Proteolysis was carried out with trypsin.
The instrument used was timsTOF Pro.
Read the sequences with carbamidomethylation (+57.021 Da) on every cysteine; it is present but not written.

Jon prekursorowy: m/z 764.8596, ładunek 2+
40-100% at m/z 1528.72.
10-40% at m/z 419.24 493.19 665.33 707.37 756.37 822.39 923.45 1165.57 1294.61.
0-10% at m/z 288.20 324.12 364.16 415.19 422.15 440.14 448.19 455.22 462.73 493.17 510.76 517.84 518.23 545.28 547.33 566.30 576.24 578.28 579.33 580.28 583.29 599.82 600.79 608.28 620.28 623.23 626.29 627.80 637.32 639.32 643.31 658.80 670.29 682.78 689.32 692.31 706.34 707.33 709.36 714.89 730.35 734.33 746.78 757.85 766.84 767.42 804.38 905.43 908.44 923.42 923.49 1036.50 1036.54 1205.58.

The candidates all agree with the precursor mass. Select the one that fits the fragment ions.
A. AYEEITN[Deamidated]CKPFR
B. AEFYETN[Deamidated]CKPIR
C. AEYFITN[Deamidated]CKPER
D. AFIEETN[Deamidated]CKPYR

AYEEITN[Deamidated]CKPFR, choice A.

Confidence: very strong
Fragment annotation: 364.16 b3+ | 419.24 y3+ | 493.19 b4+ | 547.33 y4+ | 583.29 y9++ | 689.32 b6-H2O+ | 707.33 b6+ | 707.37 y5+ | 822.39 y6+ | 905.43 y7-H2O+ | 923.45 y7+ | 1036.54 y8+ | 1165.57 y9+ | 1294.61 y10+ | 1528.72 precursor+